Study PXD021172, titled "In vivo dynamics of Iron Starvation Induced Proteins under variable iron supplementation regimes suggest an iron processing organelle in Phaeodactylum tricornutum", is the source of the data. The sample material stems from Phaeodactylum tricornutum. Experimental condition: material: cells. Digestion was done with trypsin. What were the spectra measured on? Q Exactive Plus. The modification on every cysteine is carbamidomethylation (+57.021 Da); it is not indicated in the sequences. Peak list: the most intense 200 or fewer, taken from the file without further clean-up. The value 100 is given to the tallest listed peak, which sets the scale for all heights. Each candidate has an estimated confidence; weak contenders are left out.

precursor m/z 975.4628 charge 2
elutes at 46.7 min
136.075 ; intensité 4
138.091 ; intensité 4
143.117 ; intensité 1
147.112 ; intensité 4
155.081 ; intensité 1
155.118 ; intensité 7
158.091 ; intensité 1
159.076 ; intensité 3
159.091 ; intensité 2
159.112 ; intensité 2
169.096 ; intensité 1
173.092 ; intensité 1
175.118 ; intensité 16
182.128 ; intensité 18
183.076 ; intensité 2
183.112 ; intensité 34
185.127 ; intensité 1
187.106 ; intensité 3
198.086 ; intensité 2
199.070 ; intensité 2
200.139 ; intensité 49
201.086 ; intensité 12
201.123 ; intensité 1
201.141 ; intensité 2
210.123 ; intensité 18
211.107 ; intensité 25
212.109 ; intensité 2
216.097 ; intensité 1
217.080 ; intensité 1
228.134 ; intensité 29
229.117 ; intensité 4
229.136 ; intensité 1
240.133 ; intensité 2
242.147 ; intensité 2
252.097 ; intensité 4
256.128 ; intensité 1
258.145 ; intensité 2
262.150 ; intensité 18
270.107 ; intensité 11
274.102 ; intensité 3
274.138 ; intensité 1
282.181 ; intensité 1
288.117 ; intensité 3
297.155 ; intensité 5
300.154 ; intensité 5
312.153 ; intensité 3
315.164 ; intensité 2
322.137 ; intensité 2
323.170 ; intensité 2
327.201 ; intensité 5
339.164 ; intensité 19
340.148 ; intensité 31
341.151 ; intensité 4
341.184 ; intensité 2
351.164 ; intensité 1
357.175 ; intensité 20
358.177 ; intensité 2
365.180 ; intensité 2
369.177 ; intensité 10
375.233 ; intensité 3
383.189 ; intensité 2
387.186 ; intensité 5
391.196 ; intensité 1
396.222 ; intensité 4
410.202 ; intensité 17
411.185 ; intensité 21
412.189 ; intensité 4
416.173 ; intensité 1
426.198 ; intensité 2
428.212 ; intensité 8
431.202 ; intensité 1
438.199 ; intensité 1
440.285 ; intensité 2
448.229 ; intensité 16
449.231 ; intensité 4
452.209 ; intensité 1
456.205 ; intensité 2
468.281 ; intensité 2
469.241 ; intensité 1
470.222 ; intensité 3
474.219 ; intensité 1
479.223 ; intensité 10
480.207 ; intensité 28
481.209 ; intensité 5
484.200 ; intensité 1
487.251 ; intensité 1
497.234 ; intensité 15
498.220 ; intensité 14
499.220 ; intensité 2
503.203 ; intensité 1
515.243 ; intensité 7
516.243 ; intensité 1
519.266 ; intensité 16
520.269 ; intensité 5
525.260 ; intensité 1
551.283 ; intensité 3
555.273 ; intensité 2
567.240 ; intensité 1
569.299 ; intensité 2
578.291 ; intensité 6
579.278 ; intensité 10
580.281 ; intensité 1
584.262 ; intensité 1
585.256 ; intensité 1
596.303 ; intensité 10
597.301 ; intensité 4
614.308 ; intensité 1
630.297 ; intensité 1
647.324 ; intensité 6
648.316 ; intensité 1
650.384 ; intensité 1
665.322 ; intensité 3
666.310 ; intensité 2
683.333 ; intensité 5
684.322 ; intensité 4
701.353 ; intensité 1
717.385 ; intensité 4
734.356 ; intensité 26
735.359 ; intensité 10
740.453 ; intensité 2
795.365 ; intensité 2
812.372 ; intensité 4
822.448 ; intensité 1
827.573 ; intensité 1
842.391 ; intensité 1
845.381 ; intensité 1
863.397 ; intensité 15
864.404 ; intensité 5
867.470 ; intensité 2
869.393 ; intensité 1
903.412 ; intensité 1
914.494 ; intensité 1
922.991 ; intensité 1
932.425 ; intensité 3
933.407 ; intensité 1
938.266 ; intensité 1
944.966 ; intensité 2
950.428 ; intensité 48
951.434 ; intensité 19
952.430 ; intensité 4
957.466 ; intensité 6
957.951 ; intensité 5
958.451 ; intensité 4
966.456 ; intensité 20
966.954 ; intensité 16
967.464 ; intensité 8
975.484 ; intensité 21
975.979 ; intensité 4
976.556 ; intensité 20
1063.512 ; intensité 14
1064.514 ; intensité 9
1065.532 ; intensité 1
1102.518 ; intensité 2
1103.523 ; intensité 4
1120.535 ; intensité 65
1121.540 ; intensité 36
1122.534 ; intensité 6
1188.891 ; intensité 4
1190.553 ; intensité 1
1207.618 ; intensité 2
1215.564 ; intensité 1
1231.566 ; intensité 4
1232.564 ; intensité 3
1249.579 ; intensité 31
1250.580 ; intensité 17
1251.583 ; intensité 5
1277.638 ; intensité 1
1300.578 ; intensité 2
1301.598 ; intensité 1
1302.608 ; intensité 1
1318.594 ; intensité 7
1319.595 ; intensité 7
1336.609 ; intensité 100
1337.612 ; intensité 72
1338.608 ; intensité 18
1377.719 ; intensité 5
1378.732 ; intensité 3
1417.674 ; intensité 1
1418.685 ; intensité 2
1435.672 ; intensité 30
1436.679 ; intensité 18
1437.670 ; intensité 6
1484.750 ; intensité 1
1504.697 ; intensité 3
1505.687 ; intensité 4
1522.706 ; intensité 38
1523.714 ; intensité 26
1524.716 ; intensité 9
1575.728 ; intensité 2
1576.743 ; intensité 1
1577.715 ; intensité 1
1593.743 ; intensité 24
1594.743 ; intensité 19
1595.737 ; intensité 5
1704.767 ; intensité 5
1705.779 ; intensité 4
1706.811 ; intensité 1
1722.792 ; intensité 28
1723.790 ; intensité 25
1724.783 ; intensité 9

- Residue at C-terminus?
  It is arginine (R).

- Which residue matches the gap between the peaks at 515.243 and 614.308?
  The interval measures 99.065 and matches valine (V), residue mass 99.068.

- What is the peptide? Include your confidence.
  QVEASVSEGLSESQAWSR, 0.99

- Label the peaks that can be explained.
  175.12: y1; 262.15: y2; 448.23: y3; 519.27: y4; 647.32: y5; 734.36: y6; 863.40: y7; 950.43: y8; 1063.51: y9; 1120.54: y10; 1249.58: y11; 1336.61: y12; 1435.67: y13; 1522.71: y14; 1593.74: y15; 1722.79: y16; 228.13: b2; 357.18: b3; 428.21: b4; 515.24: b5; 614.31: b6; 158.09: y1-NH3; 431.20: y3-NH3; 630.30: y5-NH3; 845.38: y7-H2O; 932.43: y8-H2O; 933.41: y8-NH3; 1102.52: y10-H2O; 1231.57: y11-H2O; 1318.59: y12-H2O; 1417.67: y13-H2O; 1504.70: y14-H2O; 1505.69: y14-NH3; 1575.73: y15-H2O; 1704.77: y16-H2O; 210.12: b2-H2O; 211.11: b2-NH3; 339.16: b3-H2O; 340.15: b3-NH3; 410.20: b4-H2O; 411.19: b4-NH3; 497.23: b5-H2O; 498.22: b5-NH3; 596.30: b6-H2O; 683.33: b7-H2O; 684.32: b7-NH3; 812.37: b8-H2O; 869.39: b9-H2O; 200.14: a2; 487.25: a5; 966.46: precursor-H2O^2; 159.08: AS internal; 159.11: SV-CO internal; 169.10: SV-H2O internal; 173.09: EA-CO internal; 183.08: EA-H2O internal; 183.11: LS-H2O internal; 187.11: SV internal; 198.09: SQ-H2O internal; 199.07: SE-H2O internal; 201.09: EA internal; 201.12: LS internal; 216.10: SQ internal; 217.08: SE internal; 229.12: VE internal; 240.13: ASV-H2O internal; 256.13: SVS-H2O internal; 258.15: ASV internal; 270.11: EAS-H2O internal; 274.10: SEG internal; 274.14: SVS internal; 288.12: EAS internal; 300.15: VEA internal; 387.19: VEAS internal; 416.17: ESQA internal; 159.09: imm(W); 201.14: a2 isotope; 212.11: b2-NH3 isotope; 229.14: b2 isotope; 341.15: b3-NH3 isotope; 358.18: b3 isotope; 412.19: b4-NH3 isotope; 449.23: y3 isotope; 499.22: b5-NH3 isotope; 516.24: b5 isotope; 520.27: y4 isotope; 597.30: b6-H2O isotope; 735.36: y6 isotope; 864.40: y7 isotope; 951.43: y8 isotope; 952.43: y8 2nd isotope; 966.95: precursor-H2O^2 isotope; 967.46: precursor-H2O^2 2nd isotope; 1064.51: y9 isotope; 1121.54: y10 isotope; 1122.53: y10 2nd isotope; 1232.56: y11-H2O isotope; 1250.58: y11 isotope; 1251.58: y11 2nd isotope; 1319.60: y12-H2O isotope; 1337.61: y12 isotope; 1338.61: y12 2nd isotope; 1418.69: y13-H2O isotope; 1436.68: y13 isotope; 1523.71: y14 isotope; 1524.72: y14 2nd isotope; 1576.74: y15-H2O isotope; 1594.74: y15 isotope; 1595.74: y15 2nd isotope; 1705.78: y16-H2O isotope; 1723.79: y16 isotope; 1724.78: y16 2nd isotope

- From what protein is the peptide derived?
  Photosystem II CP47 reaction center protein (psbB, A0A6B9XNA4), residues 287 to 304.

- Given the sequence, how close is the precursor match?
  The mass error is -0.8 ppm, as the calculated m/z is 975.4636.